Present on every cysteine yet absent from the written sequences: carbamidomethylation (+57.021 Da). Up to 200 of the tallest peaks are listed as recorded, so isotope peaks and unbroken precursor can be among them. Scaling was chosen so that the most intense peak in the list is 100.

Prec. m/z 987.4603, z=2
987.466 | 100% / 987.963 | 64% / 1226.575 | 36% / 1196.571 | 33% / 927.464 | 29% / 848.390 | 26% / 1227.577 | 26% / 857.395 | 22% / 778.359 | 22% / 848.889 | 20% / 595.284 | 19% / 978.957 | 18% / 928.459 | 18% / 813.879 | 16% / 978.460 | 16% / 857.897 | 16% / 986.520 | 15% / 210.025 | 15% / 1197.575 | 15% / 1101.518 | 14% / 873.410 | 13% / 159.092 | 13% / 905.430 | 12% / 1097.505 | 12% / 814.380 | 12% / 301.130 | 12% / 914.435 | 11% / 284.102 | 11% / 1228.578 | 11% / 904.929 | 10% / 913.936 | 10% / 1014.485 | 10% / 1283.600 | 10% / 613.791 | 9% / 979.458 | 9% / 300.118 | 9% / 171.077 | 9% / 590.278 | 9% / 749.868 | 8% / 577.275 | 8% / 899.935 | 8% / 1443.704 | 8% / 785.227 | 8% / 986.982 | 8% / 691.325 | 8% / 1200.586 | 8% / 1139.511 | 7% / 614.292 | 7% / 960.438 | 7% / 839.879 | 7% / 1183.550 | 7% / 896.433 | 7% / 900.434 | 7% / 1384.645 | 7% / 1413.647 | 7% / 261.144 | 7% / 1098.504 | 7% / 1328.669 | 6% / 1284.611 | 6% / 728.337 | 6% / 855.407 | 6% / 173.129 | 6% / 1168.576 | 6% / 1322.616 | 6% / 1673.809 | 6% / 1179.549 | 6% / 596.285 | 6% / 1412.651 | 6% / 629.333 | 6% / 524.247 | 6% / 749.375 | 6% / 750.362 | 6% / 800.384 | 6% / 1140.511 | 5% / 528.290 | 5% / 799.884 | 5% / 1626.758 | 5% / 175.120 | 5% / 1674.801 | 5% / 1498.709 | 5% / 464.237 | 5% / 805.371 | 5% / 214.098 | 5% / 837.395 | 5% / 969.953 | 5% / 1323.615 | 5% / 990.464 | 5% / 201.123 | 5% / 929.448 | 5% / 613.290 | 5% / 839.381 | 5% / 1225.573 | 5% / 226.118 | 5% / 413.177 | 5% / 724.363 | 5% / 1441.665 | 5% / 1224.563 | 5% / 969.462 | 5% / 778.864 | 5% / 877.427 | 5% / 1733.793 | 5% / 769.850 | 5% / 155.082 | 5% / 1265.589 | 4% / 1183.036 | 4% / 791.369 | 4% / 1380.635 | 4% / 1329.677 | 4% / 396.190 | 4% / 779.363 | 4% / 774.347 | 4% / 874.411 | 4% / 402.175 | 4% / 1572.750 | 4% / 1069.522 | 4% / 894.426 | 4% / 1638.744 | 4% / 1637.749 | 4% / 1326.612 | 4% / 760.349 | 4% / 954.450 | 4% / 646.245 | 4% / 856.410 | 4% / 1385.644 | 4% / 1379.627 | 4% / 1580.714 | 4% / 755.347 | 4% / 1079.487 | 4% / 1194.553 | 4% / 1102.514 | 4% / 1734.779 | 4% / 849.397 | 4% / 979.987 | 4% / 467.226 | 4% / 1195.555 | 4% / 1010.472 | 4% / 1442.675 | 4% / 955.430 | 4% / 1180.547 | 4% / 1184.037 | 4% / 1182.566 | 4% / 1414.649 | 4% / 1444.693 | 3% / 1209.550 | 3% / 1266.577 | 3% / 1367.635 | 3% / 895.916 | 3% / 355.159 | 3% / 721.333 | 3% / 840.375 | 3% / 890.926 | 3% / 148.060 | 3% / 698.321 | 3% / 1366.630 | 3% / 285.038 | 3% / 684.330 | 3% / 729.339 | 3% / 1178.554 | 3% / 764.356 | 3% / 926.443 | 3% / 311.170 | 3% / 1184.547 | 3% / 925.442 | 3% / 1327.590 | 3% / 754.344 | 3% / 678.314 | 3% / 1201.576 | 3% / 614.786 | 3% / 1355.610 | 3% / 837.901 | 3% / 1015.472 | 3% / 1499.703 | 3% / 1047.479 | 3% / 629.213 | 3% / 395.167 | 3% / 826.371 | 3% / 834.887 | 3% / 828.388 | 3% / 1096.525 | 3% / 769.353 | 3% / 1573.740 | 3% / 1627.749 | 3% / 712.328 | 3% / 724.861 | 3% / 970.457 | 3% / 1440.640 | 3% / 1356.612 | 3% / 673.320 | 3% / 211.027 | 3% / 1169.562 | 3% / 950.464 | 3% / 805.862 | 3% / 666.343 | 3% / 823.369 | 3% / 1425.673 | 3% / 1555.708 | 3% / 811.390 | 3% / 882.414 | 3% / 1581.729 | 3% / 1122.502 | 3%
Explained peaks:
- y1, 148.06
- y2, 261.14
- y7, 590.28
- y8, 691.33
- y9, 778.36
- y10, 877.43
- y11, 1014.49
- y12, 1101.52
- y13, 1200.59
- y14, 1328.67
- y15, 1443.70
- y16, 1572.75
- y17, 1673.81
- y17++, 837.40
- y18++, 894.43
- b2, 301.13
- b3, 402.18
- b5, 646.25
- b6, 774.35
- b7, 873.41
- b8, 960.44
- b9, 1097.51
- b10, 1196.57
- b11, 1283.60
- b12, 1384.65
- b13, 1441.67
- b13++, 721.33
- b14, 1498.71
- b15, 1555.71
- b16, 1626.76
- b16++, 813.88
- b17++, 857.40
- b18++, 913.94
- y8-H2O, 673.32
- y9-H2O, 760.35
- y13-H2O, 1182.57
- y17-H2O++, 828.39
- b2-NH3, 284.10
- b5-NH3, 629.21
- b7-H2O, 855.41
- b9-H2O, 1079.49
- b10-H2O, 1178.55
- b10-NH3, 1179.55
- b11-H2O, 1265.59
- b12-H2O, 1366.63
- b12-NH3, 1367.64
- b13-H2O++, 712.33
- b15-H2O++, 769.35
- b15-NH3++, 769.85
- b16-NH3++, 805.37
- b17-H2O++, 848.39
- b18-H2O++, 904.93
- b18-NH3++, 905.43
- a10, 1168.58
- prec-H2O++, 978.46
- prec++, 987.47
- internal SL-CO, 173.13
- internal SL, 201.12
- Imm-W, 159.09
- y9 M+1, 779.36
- b16++ M+1, 814.38
- y17++ M+1, 837.90
- b17-H2O++ M+1, 848.89
- b17-H2O++ M+2, 849.40
- b7-H2O M+1, 856.41
- b17++ M+1, 857.90
- b7 M+1, 874.41
- b18++ M+1, 914.44
- prec-H2O++ M+1, 978.96
- prec-H2O++ M+2, 979.46
- prec++ M+1, 987.96
- b9 M+1, 1098.50
- y12 M+1, 1102.51
- b10-NH3 M+1, 1180.55
- b10 M+1, 1197.58
- b11 M+1, 1284.61
- y14 M+1, 1329.68
- b12 M+1, 1385.64
- b13 M+1, 1442.68
- b14 M+1, 1499.70
- y16 M+1, 1573.74
- b16 M+1, 1627.75
- y17 M+1, 1674.80
Leading candidate: WNTEDKVSHVSTGGGASLE, probability 99%
Modifications: none
Formula: C83H128N24O32
Calculated monoisotopic mass: 1972.9126 Da
Precursor mass error: -3.3 ppm
Neutral mass: 1972.906 Da
Order not fixed by the main ion series: none

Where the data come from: The biological material was derived from Homo sapiens. Recorded for this sample: material: lung tissue; clinical group: lung adenocarcinoma tumor; method: nanoLC-MS/MS, Q Exactive Plus, data-dependent, label-free. Peptides were fragmented with HCD.